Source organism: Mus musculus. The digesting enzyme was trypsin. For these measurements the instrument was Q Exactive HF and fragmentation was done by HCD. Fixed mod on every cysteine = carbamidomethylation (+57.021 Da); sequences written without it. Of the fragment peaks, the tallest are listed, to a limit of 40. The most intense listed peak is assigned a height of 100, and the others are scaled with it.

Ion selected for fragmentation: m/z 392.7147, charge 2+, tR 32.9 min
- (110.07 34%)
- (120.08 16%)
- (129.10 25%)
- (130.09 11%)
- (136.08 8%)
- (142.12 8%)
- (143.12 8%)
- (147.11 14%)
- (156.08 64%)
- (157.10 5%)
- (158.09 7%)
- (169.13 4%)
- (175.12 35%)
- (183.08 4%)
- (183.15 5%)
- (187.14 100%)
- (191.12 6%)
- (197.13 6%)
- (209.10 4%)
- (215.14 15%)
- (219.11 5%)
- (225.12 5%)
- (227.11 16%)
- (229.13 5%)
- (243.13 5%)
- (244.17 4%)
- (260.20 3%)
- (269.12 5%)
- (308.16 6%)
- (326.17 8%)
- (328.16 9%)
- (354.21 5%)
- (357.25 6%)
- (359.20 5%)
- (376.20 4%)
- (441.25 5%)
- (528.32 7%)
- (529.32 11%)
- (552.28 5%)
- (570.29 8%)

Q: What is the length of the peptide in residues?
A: The peptide has 7 residues.

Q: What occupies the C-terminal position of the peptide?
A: Histidine (H).

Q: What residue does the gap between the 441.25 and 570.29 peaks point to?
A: The spacing comes out at 129.04. That corresponds to glutamate (E), residue mass 129.04.

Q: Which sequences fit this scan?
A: TIELTAH
Conf.: 99%

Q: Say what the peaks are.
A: 110.07 [Imm-H], 156.08 [y1], 187.14 [a2], 197.13 [b2-H2O], 209.10 [y2-H2O], 215.14 [b2], 225.12 [internal IE-H2O], 227.11 [y2], 243.13 [internal IE], 326.17 [b3-H2O], 328.16 [y3], 441.25 [y4], 552.28 [y5-H2O], 570.29 [y5]

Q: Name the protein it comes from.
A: Aquaporin-5 (Aqp5, Q9WTY4), residues 259 to 265.

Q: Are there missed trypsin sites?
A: No missed sites.

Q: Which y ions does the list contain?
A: y1, y2, y3, y4 and y5.

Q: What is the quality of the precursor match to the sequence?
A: Compared with the calculated m/z (392.7136), the error amounts to +2.8 ppm.